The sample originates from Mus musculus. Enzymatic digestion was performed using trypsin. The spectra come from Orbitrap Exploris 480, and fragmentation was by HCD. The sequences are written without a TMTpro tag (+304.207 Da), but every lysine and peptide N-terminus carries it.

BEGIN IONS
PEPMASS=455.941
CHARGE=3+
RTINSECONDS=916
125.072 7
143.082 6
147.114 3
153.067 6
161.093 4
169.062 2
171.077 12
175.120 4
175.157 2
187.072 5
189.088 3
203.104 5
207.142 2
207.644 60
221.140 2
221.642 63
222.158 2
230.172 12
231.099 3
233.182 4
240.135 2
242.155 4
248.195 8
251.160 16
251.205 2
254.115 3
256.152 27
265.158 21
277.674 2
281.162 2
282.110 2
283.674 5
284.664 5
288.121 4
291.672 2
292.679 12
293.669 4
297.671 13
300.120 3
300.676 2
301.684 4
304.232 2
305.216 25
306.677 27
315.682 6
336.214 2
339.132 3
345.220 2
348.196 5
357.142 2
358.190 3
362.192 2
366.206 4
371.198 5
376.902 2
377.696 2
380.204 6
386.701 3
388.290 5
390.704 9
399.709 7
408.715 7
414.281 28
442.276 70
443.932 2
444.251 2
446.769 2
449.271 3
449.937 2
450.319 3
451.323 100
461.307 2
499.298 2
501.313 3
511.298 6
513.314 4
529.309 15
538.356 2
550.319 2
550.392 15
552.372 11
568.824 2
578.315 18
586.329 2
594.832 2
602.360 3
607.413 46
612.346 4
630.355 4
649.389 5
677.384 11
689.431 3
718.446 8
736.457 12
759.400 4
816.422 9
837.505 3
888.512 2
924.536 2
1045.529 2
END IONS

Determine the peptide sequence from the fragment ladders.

A neutral mass of 1364.801 Da follows from the precursor at m/z 455.941 with charge 3+.

y series, reading in from the C-terminus, initial value water plus a proton (19.018):
y1 451.323: +432.305 = K(+304.21)
y2 550.392: +99.069 = V
y3 607.413: +57.021 = G
y4 736.457: +129.044 = E
y5 837.505: +101.048 = T
y6 924.536: +87.031 = S
MH+ exceeds the last y ion by 441.27, corresponding to H with the terminal +304.21

Beginning at a proton (1.007), read the b ions from the N-terminus:
b1 442.276: +441.269 = H with the terminal +304.21
b2 529.309: +87.033 = S
b3 630.355: +101.046 = T
b4 759.400: +129.045 = E
b5 816.422: +57.022 = G
Interval from the last b ion to the full peptide (MH+ less H2O): 531.38 = a mass that would fit K(+304.21) + V

The peptide in the match is HSTEGVK, at 1364.791 Da by calculation.

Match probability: 99%
Annotated peaks:
161.093 internal-ST-CO
169.062 internal-EG-H2O
171.077 internal-ST-H2O
187.072 internal-EG
189.088 internal-ST
203.104 internal-TE-CO
221.642 b1^2+
231.099 internal-TE
256.152 b2-H2O^2+
265.158 b2^2+
288.121 internal-TEG
305.216 cleaved tag
306.677 b3-H2O^2+
315.682 b3^2+
371.198 b4-H2O^2+
380.204 b4^2+
399.709 b5-H2O^2+
408.715 b5^2+
414.281 a1
442.276 b1
449.937 prec-H2O^3+
451.323 y1
501.313 a2
511.298 b2-H2O
529.309 b2
550.392 y2
602.360 a3
607.413 y3
612.346 b3-H2O
630.355 b3
718.446 y4-H2O
736.457 y4
759.400 b4
816.422 b5
837.505 y5
924.536 y6